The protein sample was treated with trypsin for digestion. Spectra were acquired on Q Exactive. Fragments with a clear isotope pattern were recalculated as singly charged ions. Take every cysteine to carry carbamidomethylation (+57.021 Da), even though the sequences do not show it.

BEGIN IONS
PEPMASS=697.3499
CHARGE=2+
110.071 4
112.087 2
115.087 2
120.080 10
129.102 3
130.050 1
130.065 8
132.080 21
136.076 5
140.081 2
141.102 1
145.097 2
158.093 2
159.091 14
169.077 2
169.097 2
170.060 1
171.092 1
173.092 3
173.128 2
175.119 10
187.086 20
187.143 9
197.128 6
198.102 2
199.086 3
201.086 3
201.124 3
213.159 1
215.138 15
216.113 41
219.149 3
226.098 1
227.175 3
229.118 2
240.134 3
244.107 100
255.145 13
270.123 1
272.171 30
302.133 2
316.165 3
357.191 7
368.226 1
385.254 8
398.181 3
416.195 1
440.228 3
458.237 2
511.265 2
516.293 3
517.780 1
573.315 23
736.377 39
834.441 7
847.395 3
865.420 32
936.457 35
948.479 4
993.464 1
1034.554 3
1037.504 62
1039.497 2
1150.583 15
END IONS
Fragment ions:
  175.119 y1
  272.171 y2
  385.254 y3
  516.293 y4
  573.315 y5
  736.377 y6
  865.420 y7
  936.457 y8
  1037.504 y9
  1150.583 y10
  244.107 b2
  357.191 b3
  458.237 b4
  158.093 y1-17
  255.145 y2-17
  368.226 y3-17
  226.098 b2-18
  440.228 b4-18
  511.265 b5-18
  216.113 a2
  145.097 TA-28 internal
  173.092 TA internal
  187.143 IT-28 internal
  197.128 IT-18 internal
  201.086 AE internal
  215.138 IT internal
  302.133 TAE internal
  112.087 immonium R-17
  136.076 immonium Y
  159.091 immonium W
Leading candidate: GWITAEYGMLPR, probability 99%
Molecular formula: C64H96N16O17S | Monoisotopic mass: 1392.6860 Da | Precursor error: -0.5 ppm | Backbone bonds with an ion: 10 of 11 | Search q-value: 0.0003 | Order not shown by the fragments: G1-W2